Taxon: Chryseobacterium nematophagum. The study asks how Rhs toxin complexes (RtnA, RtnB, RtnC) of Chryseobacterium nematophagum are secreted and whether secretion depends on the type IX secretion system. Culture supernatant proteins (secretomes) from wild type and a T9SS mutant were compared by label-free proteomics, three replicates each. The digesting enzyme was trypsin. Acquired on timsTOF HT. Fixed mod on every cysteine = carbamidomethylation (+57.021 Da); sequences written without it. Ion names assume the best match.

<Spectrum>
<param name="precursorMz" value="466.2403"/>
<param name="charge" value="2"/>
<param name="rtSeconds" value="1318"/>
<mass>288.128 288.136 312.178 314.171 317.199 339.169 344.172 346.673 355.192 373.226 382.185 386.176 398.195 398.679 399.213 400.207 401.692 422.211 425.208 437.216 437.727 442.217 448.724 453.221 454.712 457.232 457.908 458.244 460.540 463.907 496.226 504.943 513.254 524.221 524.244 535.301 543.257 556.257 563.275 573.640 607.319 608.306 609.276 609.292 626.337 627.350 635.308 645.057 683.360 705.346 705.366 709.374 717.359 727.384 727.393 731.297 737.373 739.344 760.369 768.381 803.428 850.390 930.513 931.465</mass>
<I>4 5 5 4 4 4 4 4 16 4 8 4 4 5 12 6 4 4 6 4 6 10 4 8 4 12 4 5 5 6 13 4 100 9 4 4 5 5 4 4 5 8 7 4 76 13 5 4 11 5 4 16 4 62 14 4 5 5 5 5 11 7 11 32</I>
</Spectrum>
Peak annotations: 288.136 -> b3-H2O; 312.178 -> y2; 355.192 -> y6-H2O^2; 382.185 -> y3-NH3; 399.213 -> y3; 437.727 -> y7^2; 457.232 -> precursor-H2O^2; 496.226 -> y4-NH3; 513.254 -> y4; 626.337 -> y5; 709.374 -> y6-H2O; 727.384 -> y6
ID: GFTINSHR
Assignment confidence: very high
Could also be: -
Mods: none
Molecular formula: C40H62N14O12
Error: -1.2 ppm
Backbone bonds with an ion: 6 of 7
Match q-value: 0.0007
Stretches of unproven order: H7-R8